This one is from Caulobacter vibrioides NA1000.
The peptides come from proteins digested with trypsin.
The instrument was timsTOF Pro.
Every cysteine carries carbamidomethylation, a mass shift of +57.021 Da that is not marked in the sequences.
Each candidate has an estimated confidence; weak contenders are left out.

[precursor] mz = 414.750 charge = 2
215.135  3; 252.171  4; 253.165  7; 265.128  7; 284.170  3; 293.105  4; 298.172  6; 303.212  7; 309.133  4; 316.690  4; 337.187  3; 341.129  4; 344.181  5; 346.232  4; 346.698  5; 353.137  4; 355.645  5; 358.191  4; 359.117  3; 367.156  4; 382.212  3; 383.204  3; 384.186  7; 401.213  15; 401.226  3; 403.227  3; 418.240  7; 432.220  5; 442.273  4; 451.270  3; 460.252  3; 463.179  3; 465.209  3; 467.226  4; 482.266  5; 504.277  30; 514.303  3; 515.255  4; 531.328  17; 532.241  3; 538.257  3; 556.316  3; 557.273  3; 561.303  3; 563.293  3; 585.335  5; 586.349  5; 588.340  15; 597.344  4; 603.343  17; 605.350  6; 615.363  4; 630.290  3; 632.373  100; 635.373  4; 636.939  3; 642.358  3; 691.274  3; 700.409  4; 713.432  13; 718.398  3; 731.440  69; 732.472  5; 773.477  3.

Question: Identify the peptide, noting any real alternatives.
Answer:
1) PVTLDRK	near certain

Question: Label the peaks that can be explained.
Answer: y2+ = 303.212, y3+ = 418.240, y4+ = 531.328, y5+ = 632.373, y5++ = 316.690, y6+ = 731.440, b3+ = 298.172, y3-NH3+ = 401.213, y4-NH3+ = 514.303, y6-H2O+ = 713.432